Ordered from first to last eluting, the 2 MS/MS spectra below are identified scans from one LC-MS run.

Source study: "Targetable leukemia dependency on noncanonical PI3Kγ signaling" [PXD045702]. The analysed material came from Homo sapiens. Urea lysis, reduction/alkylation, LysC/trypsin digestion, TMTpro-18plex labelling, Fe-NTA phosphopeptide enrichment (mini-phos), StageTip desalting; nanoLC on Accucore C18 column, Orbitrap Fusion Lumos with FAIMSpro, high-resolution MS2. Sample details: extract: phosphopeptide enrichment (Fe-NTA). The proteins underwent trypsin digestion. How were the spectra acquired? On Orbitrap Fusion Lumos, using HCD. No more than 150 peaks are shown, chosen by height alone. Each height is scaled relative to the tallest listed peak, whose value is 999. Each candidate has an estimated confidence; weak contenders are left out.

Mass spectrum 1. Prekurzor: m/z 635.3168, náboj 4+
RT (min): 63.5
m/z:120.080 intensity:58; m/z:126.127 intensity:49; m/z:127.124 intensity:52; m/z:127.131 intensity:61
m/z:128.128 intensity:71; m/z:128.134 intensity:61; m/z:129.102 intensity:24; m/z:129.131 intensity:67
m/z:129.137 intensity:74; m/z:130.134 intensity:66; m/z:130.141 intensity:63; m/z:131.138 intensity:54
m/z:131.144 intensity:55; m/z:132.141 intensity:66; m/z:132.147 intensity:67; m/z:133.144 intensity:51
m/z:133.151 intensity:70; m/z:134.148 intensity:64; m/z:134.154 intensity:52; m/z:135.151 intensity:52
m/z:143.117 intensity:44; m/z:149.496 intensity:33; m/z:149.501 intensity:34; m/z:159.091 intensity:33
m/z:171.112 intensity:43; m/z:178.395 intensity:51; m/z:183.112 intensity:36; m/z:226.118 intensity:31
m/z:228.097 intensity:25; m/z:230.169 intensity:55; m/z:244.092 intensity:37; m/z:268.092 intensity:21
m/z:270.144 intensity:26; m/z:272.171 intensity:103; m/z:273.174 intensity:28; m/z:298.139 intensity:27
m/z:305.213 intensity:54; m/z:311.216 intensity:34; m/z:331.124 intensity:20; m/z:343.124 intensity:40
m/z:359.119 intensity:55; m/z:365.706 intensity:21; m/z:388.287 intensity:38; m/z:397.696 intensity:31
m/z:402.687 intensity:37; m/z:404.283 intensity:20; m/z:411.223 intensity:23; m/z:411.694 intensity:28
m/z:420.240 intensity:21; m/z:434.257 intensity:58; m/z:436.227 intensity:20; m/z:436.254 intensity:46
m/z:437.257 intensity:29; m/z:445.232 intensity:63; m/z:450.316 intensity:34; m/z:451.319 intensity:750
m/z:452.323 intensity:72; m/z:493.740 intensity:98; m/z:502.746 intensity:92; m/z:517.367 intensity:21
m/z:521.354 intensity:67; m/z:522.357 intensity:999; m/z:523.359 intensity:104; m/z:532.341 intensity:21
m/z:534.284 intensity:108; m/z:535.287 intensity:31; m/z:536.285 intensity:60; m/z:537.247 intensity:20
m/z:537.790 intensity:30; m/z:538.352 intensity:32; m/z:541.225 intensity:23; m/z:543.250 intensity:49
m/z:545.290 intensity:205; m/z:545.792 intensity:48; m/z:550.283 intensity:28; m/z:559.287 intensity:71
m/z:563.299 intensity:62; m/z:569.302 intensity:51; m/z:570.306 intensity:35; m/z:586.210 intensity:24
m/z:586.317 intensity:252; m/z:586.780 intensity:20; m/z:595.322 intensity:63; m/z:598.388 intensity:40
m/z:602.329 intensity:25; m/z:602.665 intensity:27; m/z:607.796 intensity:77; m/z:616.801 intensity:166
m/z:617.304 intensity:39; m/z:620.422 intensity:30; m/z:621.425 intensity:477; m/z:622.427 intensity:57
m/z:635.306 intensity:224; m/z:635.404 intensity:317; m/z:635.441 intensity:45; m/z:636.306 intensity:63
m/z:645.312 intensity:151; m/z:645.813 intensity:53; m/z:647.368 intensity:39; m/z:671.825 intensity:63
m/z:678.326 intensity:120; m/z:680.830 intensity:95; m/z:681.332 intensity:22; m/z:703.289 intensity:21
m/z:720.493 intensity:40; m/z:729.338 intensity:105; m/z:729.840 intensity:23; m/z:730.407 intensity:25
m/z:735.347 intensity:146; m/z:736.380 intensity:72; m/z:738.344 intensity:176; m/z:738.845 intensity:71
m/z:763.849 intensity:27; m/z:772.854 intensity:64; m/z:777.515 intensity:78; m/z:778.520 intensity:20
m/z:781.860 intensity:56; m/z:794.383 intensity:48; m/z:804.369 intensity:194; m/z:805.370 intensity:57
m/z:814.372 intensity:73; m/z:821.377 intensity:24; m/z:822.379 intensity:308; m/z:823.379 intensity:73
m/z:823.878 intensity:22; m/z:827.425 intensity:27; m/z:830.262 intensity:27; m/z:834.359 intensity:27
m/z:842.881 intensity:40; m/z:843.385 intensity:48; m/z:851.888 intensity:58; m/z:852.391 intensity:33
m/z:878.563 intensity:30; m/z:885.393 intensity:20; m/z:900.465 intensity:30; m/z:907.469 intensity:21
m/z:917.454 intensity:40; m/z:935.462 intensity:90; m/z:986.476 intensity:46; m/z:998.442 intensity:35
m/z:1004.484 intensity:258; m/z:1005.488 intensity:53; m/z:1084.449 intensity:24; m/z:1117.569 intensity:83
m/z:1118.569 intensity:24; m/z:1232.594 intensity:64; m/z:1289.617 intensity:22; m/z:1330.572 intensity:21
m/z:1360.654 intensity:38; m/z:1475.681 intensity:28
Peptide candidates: {"[TMTpro]-EEDGSLS[Phospho]LDGADSTGVVAK[TMTpro]": "98%"}
Bonds covered: 13 of 18; Measured neutral mass: 2537.238 Da
Fragment annotation: 126.127 is reporter ion, 127.124 is reporter ion, 127.131 is reporter ion, 128.128 is reporter ion, 128.134 is reporter ion, 129.131 is reporter ion, 129.137 is reporter ion, 130.134 is reporter ion, 130.141 is reporter ion, 131.138 is reporter ion, 131.144 is reporter ion, 132.141 is reporter ion, 132.147 is reporter ion, 133.144 is reporter ion, 133.151 is reporter ion, 134.148 is reporter ion, 134.154 is reporter ion, 135.151 is reporter ion, 143.117 is int. VA-CO, 171.112 is int. VA, 244.092 is int. DGA, 305.213 is tag ion, 311.216 is y(3)++, 331.124 is int. GADS, 359.119 is int. DGAD, 434.257 is b(1), 451.319 is y(1), 452.323 is y(1) iso1, 522.357 is y(2), 523.359 is y(2) iso1, 545.290 is b(2)-H2O, 563.299 is b(2), 621.425 is y(3), 622.427 is y(3) iso1, 678.326 is b(3), 720.493 is y(4), 735.347 is b(4), 777.515 is y(5), 778.520 is y(5) iso1, 794.383 is a(5), 804.369 is b(5)-H2O, 805.370 is b(5)-H2O iso1, 822.379 is b(5), 823.379 is b(5) iso1, 878.563 is y(6), 907.469 is a(6), 917.454 is b(6)-H2O, 935.462 is b(6), 1004.484 is b(7)-H3PO4, 1005.488 is b(7)-H3PO4 iso1, 1084.449 is b(7)-H2O, 1117.569 is b(8)-H3PO4, 1118.569 is b(8)-H3PO4 iso1, 1232.594 is b(9)-H3PO4, 1289.617 is b(10)-H3PO4, 1330.572 is b(9), 1360.654 is b(11)-H3PO4, 1475.681 is b(12)-H3PO4

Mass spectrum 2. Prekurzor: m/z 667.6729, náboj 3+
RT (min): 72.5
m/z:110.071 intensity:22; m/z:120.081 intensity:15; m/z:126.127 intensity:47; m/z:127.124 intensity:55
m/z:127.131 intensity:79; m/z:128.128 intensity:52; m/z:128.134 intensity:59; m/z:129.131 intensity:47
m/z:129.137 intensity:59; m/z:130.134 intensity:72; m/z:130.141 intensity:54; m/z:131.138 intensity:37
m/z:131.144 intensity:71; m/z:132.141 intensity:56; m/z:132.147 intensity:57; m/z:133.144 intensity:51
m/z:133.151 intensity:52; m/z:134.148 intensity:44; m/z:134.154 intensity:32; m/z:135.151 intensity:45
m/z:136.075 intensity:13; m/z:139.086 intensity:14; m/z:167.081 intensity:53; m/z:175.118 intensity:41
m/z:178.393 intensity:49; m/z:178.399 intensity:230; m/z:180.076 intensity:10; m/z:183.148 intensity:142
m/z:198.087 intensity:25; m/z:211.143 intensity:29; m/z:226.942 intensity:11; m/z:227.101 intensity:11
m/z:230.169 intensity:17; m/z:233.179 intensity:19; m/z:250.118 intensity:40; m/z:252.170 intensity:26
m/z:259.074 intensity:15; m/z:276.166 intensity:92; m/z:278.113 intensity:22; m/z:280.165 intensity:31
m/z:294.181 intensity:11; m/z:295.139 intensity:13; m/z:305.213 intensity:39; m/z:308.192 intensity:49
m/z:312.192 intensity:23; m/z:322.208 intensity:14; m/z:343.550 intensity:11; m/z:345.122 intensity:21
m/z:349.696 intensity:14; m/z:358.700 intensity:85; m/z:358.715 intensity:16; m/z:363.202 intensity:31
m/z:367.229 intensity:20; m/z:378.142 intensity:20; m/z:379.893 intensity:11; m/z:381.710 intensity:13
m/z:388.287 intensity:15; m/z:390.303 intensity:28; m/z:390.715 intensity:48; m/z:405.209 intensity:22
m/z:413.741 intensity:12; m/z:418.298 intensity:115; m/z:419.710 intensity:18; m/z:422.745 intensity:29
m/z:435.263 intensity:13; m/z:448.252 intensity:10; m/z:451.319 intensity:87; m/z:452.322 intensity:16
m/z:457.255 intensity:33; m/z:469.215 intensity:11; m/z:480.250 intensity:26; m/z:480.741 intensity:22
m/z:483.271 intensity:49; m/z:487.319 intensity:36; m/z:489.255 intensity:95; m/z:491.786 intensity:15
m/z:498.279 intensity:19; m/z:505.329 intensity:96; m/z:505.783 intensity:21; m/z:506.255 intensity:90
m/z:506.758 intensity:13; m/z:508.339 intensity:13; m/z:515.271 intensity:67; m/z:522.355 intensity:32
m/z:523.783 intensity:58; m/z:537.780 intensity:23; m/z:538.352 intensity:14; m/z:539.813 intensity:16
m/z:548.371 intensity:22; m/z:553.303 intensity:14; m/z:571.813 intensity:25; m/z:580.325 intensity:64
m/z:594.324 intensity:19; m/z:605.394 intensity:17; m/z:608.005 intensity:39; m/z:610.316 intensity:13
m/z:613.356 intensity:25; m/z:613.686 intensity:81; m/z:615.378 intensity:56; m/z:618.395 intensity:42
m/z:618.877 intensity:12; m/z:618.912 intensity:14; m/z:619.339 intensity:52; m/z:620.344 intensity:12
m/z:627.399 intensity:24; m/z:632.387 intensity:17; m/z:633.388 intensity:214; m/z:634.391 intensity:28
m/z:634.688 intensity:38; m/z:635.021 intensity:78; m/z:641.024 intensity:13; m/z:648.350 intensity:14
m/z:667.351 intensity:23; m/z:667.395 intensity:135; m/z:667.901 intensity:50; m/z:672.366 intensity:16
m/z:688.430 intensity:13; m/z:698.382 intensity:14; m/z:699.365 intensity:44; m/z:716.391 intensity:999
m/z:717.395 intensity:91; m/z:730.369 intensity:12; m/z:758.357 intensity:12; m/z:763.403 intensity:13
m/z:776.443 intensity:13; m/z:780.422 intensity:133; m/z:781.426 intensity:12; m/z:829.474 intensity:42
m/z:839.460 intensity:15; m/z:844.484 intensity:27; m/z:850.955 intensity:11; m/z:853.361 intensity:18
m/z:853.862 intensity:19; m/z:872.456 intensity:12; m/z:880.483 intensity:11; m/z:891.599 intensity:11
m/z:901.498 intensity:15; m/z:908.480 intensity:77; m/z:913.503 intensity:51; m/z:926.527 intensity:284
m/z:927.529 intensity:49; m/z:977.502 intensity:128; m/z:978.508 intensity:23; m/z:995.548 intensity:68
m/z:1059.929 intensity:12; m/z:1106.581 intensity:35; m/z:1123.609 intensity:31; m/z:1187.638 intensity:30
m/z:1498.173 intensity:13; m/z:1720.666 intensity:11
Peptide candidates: {"[TMTpro]-LSQM[Oxidation]QS[Phospho]PIPLTETR": "99%"}
Bonds covered: 13 of 13; Measured neutral mass: 1999.997 Da
Fragment annotation: 126.127 is reporter ion, 127.124 is reporter ion, 127.131 is reporter ion, 128.128 is reporter ion, 128.134 is reporter ion, 129.131 is reporter ion, 129.137 is reporter ion, 130.134 is reporter ion, 130.141 is reporter ion, 131.138 is reporter ion, 131.144 is reporter ion, 132.141 is reporter ion, 132.147 is reporter ion, 133.144 is reporter ion, 133.151 is reporter ion, 134.148 is reporter ion, 134.154 is reporter ion, 135.151 is reporter ion, 175.118 is y(1), 183.148 is int. PI-CO, 211.143 is int. PI, 276.166 is y(2), 294.181 is int. PLT-H2O, 305.213 is tag ion, 312.192 is int. PLT, 349.696 is y(6)-H2O++, 358.700 is y(6)++, 378.142 is int. S[Phospho]PI, 390.303 is a(1), 405.209 is y(3), 418.298 is b(1), 487.319 is b(2)-H2O, 498.279 is y(9)-H3PO4++, 505.329 is b(2), 506.255 is y(4), 605.394 is a(3), 615.378 is b(3)-H2O, 619.339 is y(5), 620.344 is y(5) iso1, 633.388 is b(3), 634.391 is b(3) iso1, 698.382 is y(6)-H2O, 699.365 is y(6)-NH3, 716.391 is y(6), 717.395 is y(6) iso1, 763.403 is b(4)-NH3, 780.422 is b(4), 781.426 is b(4) iso1, 829.474 is y(7), 844.484 is b(5)-CH4SO, 880.483 is a(5), 908.480 is b(5), 926.527 is y(8), 927.529 is y(8) iso1, 977.502 is b(6)-H3PO4, 978.508 is b(6)-H3PO4 iso1, 995.548 is y(9)-H3PO4, 1123.609 is y(10)-H3PO4, 1187.638 is b(8)-H3PO4